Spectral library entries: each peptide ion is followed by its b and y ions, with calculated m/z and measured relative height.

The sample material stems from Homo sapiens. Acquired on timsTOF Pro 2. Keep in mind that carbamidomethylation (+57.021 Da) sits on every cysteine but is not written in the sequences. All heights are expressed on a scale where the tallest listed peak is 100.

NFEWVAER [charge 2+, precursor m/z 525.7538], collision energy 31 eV
[262.119 17] <b2>
[304.162 11] <y2>
[375.199 3] <y3>
[391.161 11] <b3>
[474.267 26] <y4>
[660.346 57] <y5>
[676.309 14] <b5>
[747.346 9] <b6>
[789.389 100] <y6>
[936.457 16] <y7>

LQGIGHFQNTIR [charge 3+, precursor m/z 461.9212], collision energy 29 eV
[389.251 29] <y3>
[441.235 38] <b8 2+>
[458.243 65] <y7 2+>
[486.754 46] <y8 2+>
[498.257 50] <b9 2+>
[503.294 88] <y4>
[543.296 34] <y9 2+>
[571.807 100] <y10 2+>
[605.322 22] <b11 2+>
[631.352 69] <y5>
[635.836 30] <y11 2+>
[778.421 68] <y6>
[915.480 75] <y7>
[972.501 6] <y8>
[1142.607 35] <y10>

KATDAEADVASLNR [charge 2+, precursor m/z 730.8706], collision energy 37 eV
[416.214 100] <b4>
[487.251 48] <b5>
[560.315 46] <y5>
[616.294 60] <b6>
[659.383 44] <y6>
[687.331 84] <b7>
[774.410 99] <y7>
[802.358 86] <b8>
[845.448 55] <y8>
[901.426 67] <b9>
[974.490 49] <y9>
[1045.527 25] <y10>
[1160.554 83] <y11>
[1261.602 37] <y12>

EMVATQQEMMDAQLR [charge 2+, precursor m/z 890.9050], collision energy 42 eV
[261.090 60] <b2>
[360.159 64] <b3>
[431.196 100] <b4>
[487.299 43] <y4>
[532.244 30] <b5>
[602.326 88] <y5>
[660.302 55] <b6>
[733.366 56] <y6>
[788.361 78] <b7>
[864.407 31] <y7>
[917.403 50] <b8>
[993.449 33] <y8>
[1048.444 71] <b9>
[1121.508 44] <y9>
[1179.484 29] <b10>
[1249.566 81] <y10>
[1350.614 44] <y11>
[1421.651 47] <y12>

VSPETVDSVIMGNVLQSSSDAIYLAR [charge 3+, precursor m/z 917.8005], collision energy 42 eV
[246.156 38] <y2>
[359.240 80] <y3>
[413.203 48] <b4>
[514.251 59] <b5>
[522.303 37] <y4>
[605.807 47] <y11 2+>
[613.319 44] <b6>
[635.388 69] <y5>
[662.349 54] <y12 2+>
[706.425 34] <y6>
[728.346 35] <b7>
[797.415 30] <y15 2+>
[815.378 43] <b8>
[821.452 33] <y7>
[862.935 45] <y16 2+>
[908.484 87] <y8>
[914.447 30] <b9>
[919.477 36] <y17 2+>
[969.012 38] <y18 2+>
[995.516 100] <y9>
[1012.528 56] <y19 2+>
[1027.531 40] <b10>
[1082.548 49] <y10>
[1158.571 44] <b11>
[1210.606 87] <y11>
[1323.690 29] <y12>
[1329.635 27] <b13>
[1422.759 27] <y13>
[1428.704 14] <b14>